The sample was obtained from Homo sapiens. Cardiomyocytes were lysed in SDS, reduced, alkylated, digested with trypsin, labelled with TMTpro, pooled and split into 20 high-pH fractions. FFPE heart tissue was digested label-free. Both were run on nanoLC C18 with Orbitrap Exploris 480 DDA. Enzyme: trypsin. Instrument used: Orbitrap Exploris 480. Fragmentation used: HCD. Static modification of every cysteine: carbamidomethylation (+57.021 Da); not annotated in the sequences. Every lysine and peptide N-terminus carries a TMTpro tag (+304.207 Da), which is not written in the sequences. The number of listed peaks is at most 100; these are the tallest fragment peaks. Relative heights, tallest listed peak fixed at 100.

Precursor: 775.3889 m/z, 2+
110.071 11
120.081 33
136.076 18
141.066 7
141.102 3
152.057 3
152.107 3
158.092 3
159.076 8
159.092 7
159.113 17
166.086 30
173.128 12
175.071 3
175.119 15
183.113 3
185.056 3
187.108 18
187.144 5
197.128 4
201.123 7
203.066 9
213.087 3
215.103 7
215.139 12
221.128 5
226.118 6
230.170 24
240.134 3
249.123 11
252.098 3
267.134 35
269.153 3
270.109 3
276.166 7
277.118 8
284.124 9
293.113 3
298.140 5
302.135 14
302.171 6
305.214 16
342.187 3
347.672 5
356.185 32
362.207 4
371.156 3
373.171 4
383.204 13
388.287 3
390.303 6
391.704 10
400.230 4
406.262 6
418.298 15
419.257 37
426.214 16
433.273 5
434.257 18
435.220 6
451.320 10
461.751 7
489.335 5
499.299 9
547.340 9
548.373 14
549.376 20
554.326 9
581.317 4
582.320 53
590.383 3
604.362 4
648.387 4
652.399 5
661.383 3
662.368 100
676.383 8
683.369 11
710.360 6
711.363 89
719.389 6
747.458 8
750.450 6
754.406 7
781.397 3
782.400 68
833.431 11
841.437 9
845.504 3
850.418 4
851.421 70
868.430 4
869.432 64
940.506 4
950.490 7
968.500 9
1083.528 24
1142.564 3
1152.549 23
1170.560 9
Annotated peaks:
  166.086 y1
  267.134 y2
  419.257 b1
  582.320 b2
  711.363 b3
  782.400 b4
  869.432 b5
  968.500 b6
  1083.528 b7
  1170.560 b8
  249.123 y2-H2O
  362.207 y3-H2O
  851.421 b5-H2O
  950.490 b6-H2O
  1152.549 b8-H2O
  554.326 a2
  683.369 a3
  754.406 a4
  841.437 a5
  940.506 a6
  1142.564 a8
  141.066 internal AS-H2O
  159.076 internal AS
  159.113 internal SV-CO
  173.128 internal SL-CO
  175.071 internal DS-CO
  183.113 internal SL-H2O
  185.056 internal DS-H2O
  187.108 internal SV
  187.144 internal LT-CO
  197.128 internal LT-H2O
  201.123 internal SL
  203.066 internal DS
  215.103 internal VD
  215.139 internal LT
  284.124 internal SVD-H2O
  293.113 internal YE
  302.135 internal SVD
  302.171 internal SLT
  373.171 internal ASVD
  120.081 imm. F
  136.076 imm. Y
  305.214 intact tag
Leading candidate: NYEASVDSLTF 0.99
Precursor mass error: +0.0 ppm
Bonds covered: 10 of 10
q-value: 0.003
Species: Homo sapiens
Termini: one end was not made by the enzyme